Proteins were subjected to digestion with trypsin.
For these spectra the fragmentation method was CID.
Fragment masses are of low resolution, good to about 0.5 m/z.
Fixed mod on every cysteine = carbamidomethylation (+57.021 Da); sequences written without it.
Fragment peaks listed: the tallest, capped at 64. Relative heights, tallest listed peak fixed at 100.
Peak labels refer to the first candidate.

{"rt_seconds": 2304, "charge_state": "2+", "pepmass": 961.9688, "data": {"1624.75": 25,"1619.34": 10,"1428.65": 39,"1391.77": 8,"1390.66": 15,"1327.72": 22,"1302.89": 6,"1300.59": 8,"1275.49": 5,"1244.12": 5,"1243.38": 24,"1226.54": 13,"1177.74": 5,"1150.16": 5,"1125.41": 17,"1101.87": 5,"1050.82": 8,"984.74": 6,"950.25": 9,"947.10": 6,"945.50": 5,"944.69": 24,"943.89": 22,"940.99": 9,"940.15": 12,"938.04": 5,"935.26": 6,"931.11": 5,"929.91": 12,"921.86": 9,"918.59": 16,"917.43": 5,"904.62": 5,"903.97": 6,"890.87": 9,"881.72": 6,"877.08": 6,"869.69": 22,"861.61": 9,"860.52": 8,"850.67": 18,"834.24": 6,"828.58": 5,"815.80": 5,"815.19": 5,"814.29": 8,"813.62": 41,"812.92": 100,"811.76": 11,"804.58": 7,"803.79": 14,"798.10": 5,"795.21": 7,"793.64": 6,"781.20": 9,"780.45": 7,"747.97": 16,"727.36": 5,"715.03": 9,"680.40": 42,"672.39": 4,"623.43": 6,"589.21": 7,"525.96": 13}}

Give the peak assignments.
623.43: y5 | 680.40: y6 | 850.67: y8 | 1125.41: y10 | 1226.54: y11 | 1327.72: y12 | 1428.65: y13 | 715.03: y13 2+ | 1624.75: y15 | 812.92: y15 2+ | 869.69: y16 2+ | 1243.38: b12 | 1300.59: b13 | 860.52: y16-H2O 2+ | 780.45: b8-H2O

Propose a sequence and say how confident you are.
#1 ANIPVTTTM[Oxidation]QGLGGFDER (confidence 99%)

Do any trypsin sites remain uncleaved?
Count: 0.

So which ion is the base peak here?
m/z: 812.92 | Ion: y15 2+ | Description: the last 15 residues (PVTTTMQGLGGFDER), charge 2+

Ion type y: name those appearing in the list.
y5, y6, y8, y10, y11, y12, y13, y15 and y16.

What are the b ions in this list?
b12 and b13.